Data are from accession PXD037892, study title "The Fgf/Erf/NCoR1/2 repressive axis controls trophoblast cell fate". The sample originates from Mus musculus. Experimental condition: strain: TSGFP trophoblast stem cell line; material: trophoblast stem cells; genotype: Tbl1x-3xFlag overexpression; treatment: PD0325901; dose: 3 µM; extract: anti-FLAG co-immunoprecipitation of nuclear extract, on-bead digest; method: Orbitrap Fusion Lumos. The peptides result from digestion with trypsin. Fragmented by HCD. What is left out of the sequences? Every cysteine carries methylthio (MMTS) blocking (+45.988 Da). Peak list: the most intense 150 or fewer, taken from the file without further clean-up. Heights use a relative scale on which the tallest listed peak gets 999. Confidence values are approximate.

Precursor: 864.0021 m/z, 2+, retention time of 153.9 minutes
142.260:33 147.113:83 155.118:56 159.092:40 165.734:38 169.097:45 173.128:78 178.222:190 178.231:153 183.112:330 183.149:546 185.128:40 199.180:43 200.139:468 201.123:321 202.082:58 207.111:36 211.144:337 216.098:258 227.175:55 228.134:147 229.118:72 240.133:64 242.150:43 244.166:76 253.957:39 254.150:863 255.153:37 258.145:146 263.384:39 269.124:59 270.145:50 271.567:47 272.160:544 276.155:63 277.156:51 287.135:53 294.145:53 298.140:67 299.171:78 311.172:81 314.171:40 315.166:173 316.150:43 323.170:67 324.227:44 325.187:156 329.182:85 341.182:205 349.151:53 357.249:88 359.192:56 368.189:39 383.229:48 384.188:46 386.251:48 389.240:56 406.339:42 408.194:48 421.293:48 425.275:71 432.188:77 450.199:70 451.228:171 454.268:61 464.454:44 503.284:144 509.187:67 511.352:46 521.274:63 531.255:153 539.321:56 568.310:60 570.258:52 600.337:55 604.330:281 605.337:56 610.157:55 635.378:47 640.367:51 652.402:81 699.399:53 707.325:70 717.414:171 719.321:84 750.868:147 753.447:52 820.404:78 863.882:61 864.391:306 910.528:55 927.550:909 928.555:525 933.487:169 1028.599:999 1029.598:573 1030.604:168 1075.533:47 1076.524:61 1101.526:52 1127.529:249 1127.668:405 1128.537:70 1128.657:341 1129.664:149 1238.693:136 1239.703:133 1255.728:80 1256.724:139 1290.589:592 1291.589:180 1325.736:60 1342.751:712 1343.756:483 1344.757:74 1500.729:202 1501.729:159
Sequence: LSALSQVTPLLTNIEK
Estimated confidence: 0.99
Mods: none
Molecular formula: C77H135N19O25
Calculated mass: 1725.9877 Da
Precursor error: +1.2 ppm
Intensity explained: 63%
Backbone bonds with an ion: 13 of 15
Source protein: LINE-1 type transposase domain-containing protein 1 (L1td1, Q587J6)
Residues: 494-509
Taxon: Mus musculus
Fragment assignments: y(1) (147.11), a(2) (173.13), b(2)-H2O (183.11), int(PL-CO) (183.15), int(AL) (185.13), int(LL-CO) (199.18), int(QV-CO) (200.14), b(2) (201.12), int(PL) (211.14), int(SQ) (216.10), int(LL) (227.18), int(QV) (228.13), a(3) (244.17), b(3)-H2O (254.15), b(3)-H2O iso1 (255.15), y(2)-H2O (258.15), b(3) (272.16), y(2) (276.16), int(LSQ-H2O) (311.17), int(SQV) (315.17), int(PLL) (324.23), int(LSQ) (329.18), int(SALS) (359.19), y(3) (389.24), int(TPLL) (425.28), b(5)-H2O (454.27), y(4) (503.28), int(PLLTN) (539.32), b(6) (600.34), y(5) (604.33), y(5) iso1 (605.34), int(PLLTNI) (652.40), b(7) (699.40), y(6) (717.41), y(8)-NH3 (910.53), y(8) (927.55), y(8) iso1 (928.56), y(9) (1028.60), y(9) iso1 (1029.60), y(9) iso2 (1030.60), y(10) (1127.67), y(11)-NH3 (1238.69), y(11)-NH3 iso1 (1239.70), y(11) (1255.73), y(12)-NH3 (1325.74), y(12) (1342.75), y(12) iso1 (1343.76), y(12) iso2 (1344.76)